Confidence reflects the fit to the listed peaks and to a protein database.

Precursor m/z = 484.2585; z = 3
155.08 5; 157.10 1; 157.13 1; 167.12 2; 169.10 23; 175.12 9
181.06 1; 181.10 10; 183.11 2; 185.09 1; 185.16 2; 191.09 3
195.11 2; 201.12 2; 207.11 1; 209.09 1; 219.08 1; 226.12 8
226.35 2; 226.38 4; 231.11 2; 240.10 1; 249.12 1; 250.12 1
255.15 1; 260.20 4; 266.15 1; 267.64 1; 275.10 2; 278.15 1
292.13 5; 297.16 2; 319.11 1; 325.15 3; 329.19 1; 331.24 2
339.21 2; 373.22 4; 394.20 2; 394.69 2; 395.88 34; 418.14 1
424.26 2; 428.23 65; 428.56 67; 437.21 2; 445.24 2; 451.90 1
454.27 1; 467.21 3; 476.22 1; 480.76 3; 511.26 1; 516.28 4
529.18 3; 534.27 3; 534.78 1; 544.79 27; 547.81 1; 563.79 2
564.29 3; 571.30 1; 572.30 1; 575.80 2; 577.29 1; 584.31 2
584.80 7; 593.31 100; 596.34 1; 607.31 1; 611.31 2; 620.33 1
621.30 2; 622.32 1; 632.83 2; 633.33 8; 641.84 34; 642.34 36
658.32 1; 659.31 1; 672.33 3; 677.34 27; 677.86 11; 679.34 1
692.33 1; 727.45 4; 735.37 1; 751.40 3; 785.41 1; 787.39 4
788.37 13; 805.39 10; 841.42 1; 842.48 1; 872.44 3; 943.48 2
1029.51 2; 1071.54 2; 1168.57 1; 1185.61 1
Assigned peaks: 593.31: y11(2+), 428.56: y12(3+) isotope, 428.23: y12(3+), 642.34: y12(2+) isotope, 395.88: y11(3+), 641.84: y12(2+), 544.79: y10(2+), 169.10: b2, 175.12: y1, 226.12: internal PGA, 633.33: y12-NH3(2+), 584.80: y11-NH3(2+), 373.22: y3, 516.28: y9(2+), 672.33: y5-NH3, 872.44: y7-NH3, 480.76: y8(2+), 297.16: internal PGAA, 1071.54: y10-NH3, 632.83: y12-H2O(2+), 584.31: y11-H2O(2+), 943.48: y8-NH3, 445.24: y7(2+), 266.15: b3, 1185.61: y11, 785.41: y6-NH3
Match: PAPPGAASIC(cam)RPTR (99%)
Modifications: carbamidomethylation on C10
Molecular formula: C61H103N21O18S
Monoisotopic mass: 1449.7511 Da
Intensity explained: 69%
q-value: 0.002
Species: Homo sapiens
Peptide ends: one end was not made by the enzyme
Residues the ladder does not order: P1-A2, S8-R11, P12-T13

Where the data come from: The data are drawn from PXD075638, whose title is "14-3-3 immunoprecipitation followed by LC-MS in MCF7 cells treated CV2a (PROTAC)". This one is from Homo sapiens. Experimental condition: strain: MCF7; material: cells; extract: pan-14-3-3 immunoprecipitation. Protein digestion was performed with trypsin. Setup: Orbitrap Exploris 480, HCD.